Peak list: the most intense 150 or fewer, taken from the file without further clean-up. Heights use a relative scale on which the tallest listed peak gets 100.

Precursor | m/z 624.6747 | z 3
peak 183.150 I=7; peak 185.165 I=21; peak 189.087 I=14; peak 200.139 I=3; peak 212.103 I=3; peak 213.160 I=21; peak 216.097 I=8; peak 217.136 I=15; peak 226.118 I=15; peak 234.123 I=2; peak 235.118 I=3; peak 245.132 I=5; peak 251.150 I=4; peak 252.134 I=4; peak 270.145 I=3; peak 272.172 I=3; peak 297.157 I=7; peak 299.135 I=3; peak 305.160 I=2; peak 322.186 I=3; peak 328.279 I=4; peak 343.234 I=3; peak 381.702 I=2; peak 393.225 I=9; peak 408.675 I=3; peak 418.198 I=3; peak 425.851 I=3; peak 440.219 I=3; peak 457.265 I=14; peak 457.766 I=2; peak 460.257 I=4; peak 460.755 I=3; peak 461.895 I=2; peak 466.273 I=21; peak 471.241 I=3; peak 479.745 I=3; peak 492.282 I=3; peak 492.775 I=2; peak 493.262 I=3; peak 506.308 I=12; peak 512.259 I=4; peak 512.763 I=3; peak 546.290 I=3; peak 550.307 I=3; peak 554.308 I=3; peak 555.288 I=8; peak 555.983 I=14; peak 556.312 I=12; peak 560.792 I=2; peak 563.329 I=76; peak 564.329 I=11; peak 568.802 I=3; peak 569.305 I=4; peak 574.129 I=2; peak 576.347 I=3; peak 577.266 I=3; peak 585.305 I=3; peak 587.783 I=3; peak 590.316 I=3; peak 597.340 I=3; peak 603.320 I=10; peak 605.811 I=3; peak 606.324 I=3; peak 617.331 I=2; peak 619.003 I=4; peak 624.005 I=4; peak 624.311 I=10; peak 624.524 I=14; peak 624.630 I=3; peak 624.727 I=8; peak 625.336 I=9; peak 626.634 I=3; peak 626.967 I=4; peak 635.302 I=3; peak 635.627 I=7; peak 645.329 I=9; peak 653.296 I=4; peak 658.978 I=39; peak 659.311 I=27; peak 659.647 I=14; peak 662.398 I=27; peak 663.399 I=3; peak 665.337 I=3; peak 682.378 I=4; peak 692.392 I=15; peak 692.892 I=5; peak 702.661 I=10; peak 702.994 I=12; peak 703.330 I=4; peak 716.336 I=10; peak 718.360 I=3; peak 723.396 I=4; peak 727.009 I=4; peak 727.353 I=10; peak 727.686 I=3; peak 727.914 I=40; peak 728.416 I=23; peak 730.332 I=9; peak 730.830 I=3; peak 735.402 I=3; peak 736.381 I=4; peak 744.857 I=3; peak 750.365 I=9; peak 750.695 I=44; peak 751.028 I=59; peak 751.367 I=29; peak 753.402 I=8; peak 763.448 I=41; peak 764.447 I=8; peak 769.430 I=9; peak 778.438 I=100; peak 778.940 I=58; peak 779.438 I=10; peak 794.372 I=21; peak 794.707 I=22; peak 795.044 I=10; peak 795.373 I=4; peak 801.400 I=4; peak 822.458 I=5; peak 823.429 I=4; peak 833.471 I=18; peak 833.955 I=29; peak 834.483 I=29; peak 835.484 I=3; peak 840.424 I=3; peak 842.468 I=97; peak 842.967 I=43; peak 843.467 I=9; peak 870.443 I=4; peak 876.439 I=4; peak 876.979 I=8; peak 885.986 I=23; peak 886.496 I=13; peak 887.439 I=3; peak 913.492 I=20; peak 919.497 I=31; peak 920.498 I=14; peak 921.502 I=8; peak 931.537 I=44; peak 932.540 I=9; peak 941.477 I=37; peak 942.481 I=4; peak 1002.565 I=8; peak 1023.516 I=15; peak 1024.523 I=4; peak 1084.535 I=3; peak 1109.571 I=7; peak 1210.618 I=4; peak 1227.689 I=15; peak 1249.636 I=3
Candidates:
#1 TSQTARPQAPATVGLAFR [near certain, 99%]
Mods: none | Elemental formula: C81H134N26O25 | Theoretical neutral mass: 1871.0013 Da | Precursor error: +0.5 ppm | Species: Homo sapiens | Neutral mass: 1871.002 Da | Residues the ladder does not order: P7-Q8, F17-R18
Marked peaks:
189.09,b2
216.10,internal SQ
226.12,internal PQ
252.13,internal PAT-H2O
270.15,internal PAT
297.16,internal PQA
299.14,b3-H2O
305.16,y2-NH3
322.19,y2
393.23,y3
418.20,b4
457.27,y9-H2O 2+
457.77,y9-H2O 2+ isotope
466.27,y9 2+
471.24,b9 2+
506.31,y4
546.29,b11-H2O 2+
555.29,b11 2+
563.33,y5
564.33,y5 isotope
605.81,b12 2+
619.00,parent-NH3 3+
645.33,b6
662.40,y6
663.40,y6 isotope
692.39,y13 2+
692.89,y13 2+ isotope
727.91,y14 2+
728.42,y14 2+ isotope
763.45,y7
764.45,y7 isotope
769.43,y15-H2O 2+
778.44,y15 2+
778.94,y15 2+ isotope
779.44,y15 2+ 2nd isotope
833.47,y16-H2O 2+
833.96,y16-NH3 2+
834.48,y8
835.48,y8 isotope
842.47,y16 2+
842.97,y16 2+ isotope
843.47,y16 2+ 2nd isotope
870.44,b8
876.98,y17-H2O 2+
885.99,y17 2+
886.50,y17 2+ isotope
931.54,y9
932.54,y9 isotope
941.48,b9
942.48,b9 isotope
1002.57,y10
1109.57,b11
1210.62,b12
1227.69,y12

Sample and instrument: Origin (species): Homo sapiens. Sample conditions: run type: fraction series; material: cell lysate tryptic digest; method: 2D SCX-RP UHPLC-MS/MS, long gradients; fraction: SCX 500 mM salt step. Fragmentation technique: HCD.